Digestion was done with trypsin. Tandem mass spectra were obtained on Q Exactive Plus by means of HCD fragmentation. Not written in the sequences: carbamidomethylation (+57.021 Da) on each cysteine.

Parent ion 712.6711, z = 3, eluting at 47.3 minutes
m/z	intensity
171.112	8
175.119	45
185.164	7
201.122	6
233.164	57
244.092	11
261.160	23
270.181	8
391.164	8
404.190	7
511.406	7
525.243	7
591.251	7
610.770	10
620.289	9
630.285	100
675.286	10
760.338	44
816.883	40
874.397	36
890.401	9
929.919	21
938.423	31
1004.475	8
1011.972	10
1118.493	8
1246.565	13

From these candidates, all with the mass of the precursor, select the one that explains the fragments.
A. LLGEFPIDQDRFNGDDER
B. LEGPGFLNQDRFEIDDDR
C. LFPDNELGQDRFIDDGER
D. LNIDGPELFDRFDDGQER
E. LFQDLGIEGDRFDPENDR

Candidate E. Count the b and y ions that match: 2 for A, 2 for B, 4 for C, 2 for D and 11 for E.

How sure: 0.99
Peak assignments:
| m/z | ion |
|---|---|
| 175.119 | y_1 +R |
| 404.190 | y_3 +ND |
| 630.285 | y_5 +PE |
| 610.770 | y_10^2 |
| 675.286 | y_11^2 +E |
| 760.338 | y_13^2 +GI |
| 816.883 | y_14^2 +L |
| 874.397 | y_15^2 +D |
| 938.423 | y_16^2 +Q |
| 1011.972 | y_17^2 +F |
| 261.160 | b_2 +LF |
| 929.919 | y_16-NH3^2 |
| 233.164 | a_2 |
| 171.112 | int LG |
| 244.092 | int QD |
| 391.164 | int FQD |